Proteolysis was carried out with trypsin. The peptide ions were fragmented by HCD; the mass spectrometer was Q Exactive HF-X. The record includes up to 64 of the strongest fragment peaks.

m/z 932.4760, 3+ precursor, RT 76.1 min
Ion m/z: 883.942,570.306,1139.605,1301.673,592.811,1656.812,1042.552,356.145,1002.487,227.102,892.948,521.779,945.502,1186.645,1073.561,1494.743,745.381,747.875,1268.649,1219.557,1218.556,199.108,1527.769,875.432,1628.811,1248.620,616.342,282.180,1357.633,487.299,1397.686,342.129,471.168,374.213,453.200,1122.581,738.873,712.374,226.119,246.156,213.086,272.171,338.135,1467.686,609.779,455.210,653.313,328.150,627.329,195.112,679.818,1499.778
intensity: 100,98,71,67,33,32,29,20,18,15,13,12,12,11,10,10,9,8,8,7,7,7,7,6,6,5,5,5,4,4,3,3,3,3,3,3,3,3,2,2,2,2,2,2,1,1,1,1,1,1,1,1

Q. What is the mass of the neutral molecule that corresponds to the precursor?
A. Mass (neutral) 2794.406 Da, computed as (m/z − 1.00728) × 3.

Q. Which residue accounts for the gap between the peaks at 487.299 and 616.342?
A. The difference is 129.043, which corresponds to glutamate (E), residue mass 129.043.

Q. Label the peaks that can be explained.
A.
- y10^2, 570.306
- y10, 1139.605
- b11, 1301.673
- b14, 1656.812
- y9, 1042.552
- internal-PEE, 356.145
- internal-PE, 227.102
- y9^2, 521.779
- y8, 945.502
- b10, 1186.645
- b9, 1073.561
- y13, 1494.743
- y6, 745.381
- y13^2, 747.875
- y11, 1268.649
- internal-PE-CO, 199.108
- b13, 1527.769
- a14, 1628.811
- y21^2, 1248.620
- y5, 616.342
- b3-H2O, 282.180
- y4, 487.299
- y12, 1397.686
- internal-DPE, 342.129
- internal-DPEE, 471.168
- y3, 374.213
- internal-PEEP, 453.200
- y10-NH3, 1122.581
- y13-H2O^2, 738.873
- y2, 246.156
- internal-DP, 213.086
- internal-PEE-H2O, 338.135
- internal-ELDP, 455.210
- internal-PPSLEE, 653.313
- internal-PP, 195.112
- a13, 1499.778

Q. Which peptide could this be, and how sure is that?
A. VSIPERYVELDPEEPPSLEELQAR - 0.99

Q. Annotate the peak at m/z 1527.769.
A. It is b13 at m/z 1527.769: the first 13 residues (VSIPERYVELDPE), charge 1+.

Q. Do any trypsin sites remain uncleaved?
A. Cleavage was missed after R6, for a total of 1.

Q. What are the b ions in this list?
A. b9, b10, b11, b13 and b14.